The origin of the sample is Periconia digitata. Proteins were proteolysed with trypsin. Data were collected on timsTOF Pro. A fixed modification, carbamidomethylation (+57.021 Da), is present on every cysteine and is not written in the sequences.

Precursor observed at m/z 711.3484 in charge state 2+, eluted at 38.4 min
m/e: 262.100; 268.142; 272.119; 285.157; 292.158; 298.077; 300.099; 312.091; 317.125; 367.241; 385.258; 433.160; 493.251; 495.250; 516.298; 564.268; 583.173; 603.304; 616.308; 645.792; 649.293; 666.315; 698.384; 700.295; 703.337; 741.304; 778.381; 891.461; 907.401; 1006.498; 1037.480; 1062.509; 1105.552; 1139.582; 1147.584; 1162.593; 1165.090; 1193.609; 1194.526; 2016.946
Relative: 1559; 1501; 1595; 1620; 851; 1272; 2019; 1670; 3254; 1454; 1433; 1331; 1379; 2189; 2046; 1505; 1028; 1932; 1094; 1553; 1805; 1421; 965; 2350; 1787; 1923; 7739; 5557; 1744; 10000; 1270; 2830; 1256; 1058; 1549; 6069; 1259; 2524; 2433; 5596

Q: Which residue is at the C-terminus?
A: L/I, that is, leucine or isoleucine.

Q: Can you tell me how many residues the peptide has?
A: 12 residues long.

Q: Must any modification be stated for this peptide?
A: No modifications to list.

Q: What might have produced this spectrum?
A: MQGVDIFDMRPL
How sure: 0.99

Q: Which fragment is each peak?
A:
1006.498 y(8)+
778.381 y(6)+
1162.593 y(10)+
891.461 y(7)+
317.125 b(3)+
495.250 y(8)-NH3++
516.298 y(4)+
300.099 b(3)-NH3+
645.792 b(11)++
367.241 y(3)-H2O+
385.258 y(3)+
1105.552 y(9)+

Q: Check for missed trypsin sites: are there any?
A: No, none.

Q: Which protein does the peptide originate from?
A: Cytochrome c oxidase subunit 4, mitochondrial (PDIGIT_LOCUS7793, A0A9W4UHC9), residues 94 to 105.

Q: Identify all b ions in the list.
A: b3 and b11.

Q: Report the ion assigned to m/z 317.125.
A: The m/z 317.125 peak is b(3)+, meaning the first 3 residues (MQG), charge 1+.